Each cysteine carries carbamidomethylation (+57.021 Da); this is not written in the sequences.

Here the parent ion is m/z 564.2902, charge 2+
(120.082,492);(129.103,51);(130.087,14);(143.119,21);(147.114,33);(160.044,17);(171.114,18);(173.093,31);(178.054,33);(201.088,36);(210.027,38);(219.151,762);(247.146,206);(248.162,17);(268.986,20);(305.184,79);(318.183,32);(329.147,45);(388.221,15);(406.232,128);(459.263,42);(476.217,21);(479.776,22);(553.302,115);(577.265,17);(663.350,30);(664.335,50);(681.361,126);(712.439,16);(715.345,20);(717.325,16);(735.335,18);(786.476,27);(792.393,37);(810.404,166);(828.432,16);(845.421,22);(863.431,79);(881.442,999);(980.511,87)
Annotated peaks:
mz,ion
147.114,y1 +K
248.162,y2 +T
305.184,y3 +G
406.232,y4 +T
553.302,y5 +F
681.361,y6 +Q
810.404,y7 +E
881.442,y8 +A
980.511,y9 +V
247.146,b2 +FV
318.183,b3 +A
129.103,y1-H2O
130.087,y1-NH3
388.221,y4-H2O
663.350,y6-H2O
664.335,y6-NH3
792.393,y7-H2O
863.431,y8-H2O
219.151,a2
143.119,internal VA-CO
171.114,internal VA
173.093,internal AE-CO
201.088,internal AE
329.147,internal AEQ
476.217,internal AEQF
120.082,F immonium
Ranked matches:
1. FVAEQFTGTK [99%]
Mods: none
Molecular formula: C52H78N12O16
Matched intensity: 92%
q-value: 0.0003
Protein match: ATP synthase subunit beta (atpD, Q1Q3H0)
Protein positions: 415-424
Observed mass: 1126.566 Da
Termini: one end was not made by the enzyme
Residues the ladder does not order: none

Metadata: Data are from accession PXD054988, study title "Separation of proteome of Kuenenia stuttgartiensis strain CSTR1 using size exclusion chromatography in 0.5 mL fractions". The specimen is from Candidatus Kuenenia stuttgartensis. Recorded for this sample: run type: fraction series; strain: CSTR1; material: cell extract; extract: size exclusion fraction F3 (0.5 mL); fraction: F3. Proteolysis: trypsin. Setup: Orbitrap Fusion, HCD.